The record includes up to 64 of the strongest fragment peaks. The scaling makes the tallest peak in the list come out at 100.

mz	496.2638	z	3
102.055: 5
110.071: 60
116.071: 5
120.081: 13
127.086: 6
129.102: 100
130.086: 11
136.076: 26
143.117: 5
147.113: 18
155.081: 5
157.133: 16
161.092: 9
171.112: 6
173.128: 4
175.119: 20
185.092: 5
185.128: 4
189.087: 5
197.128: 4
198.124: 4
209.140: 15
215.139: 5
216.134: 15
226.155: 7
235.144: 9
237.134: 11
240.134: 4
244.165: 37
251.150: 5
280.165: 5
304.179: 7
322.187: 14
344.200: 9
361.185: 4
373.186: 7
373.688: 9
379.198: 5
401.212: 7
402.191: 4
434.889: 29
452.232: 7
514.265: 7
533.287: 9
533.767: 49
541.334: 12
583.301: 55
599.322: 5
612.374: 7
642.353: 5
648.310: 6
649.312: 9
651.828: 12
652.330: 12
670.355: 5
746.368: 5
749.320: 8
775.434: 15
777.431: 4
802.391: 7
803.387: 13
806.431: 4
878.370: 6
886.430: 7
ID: ALHVYSEAGRVER
Match confidence: firm, 99%
Chemical formula: C64H103N21O20
Precursor error: +0.5 ppm
Cleavages seen: 7 of 12
Residues whose order the peaks leave open: A1-L2, S6-E7, A8-G9, R10-E12
Assignments: 110.071 is imm H, 583.301 is y10++, 533.767 is y9++, 434.889 is y11+++, 136.076 is imm Y, 175.119 is y1, 157.133 is a2, 322.187 is b3, 652.330 is y11++ isotope, 651.828 is y11++, 344.200 is y6++, 886.430 is y8-NH3, 452.232 is y8++, 304.179 is b3-H2O, 102.055 is imm E, 280.165 is y4++, 670.355 is y6-NH3, 599.322 is y5-NH3, 185.128 is b2

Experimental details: Derived from Dreissena rostriformis bugensis. Conditions of this sample: material: digestive gland. The protease here was trypsin. The instrument used was Q Exactive HF-X.